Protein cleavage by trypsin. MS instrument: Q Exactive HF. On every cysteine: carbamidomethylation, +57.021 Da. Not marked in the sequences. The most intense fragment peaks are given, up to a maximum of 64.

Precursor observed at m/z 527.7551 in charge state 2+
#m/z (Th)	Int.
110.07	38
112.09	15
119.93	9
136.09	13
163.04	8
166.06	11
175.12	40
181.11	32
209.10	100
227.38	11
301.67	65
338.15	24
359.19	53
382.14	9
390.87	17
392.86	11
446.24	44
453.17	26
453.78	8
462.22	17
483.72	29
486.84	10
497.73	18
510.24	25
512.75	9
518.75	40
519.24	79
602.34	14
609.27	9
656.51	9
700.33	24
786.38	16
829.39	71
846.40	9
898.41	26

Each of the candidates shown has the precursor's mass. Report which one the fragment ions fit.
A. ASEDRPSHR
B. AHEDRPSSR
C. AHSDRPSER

B (AHEDRPSSR). How many b and y ions match? 1 for A, 10 for B and 3 for C.

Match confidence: 0.99
Peak annotations:
175.12	y1
446.24	y4
602.34	y5
301.67	y5²⁺
359.19	y6²⁺
846.40	y7
209.10	b2
338.15	b3
453.17	b4
609.27	b5
700.33	y6-NH3
829.39	y7-NH3
483.72	y8-NH3²⁺
181.11	a2
518.75	p-H2O²⁺
519.24	p-NH3²⁺
110.07	Imm-H
112.09	Imm-R-NH3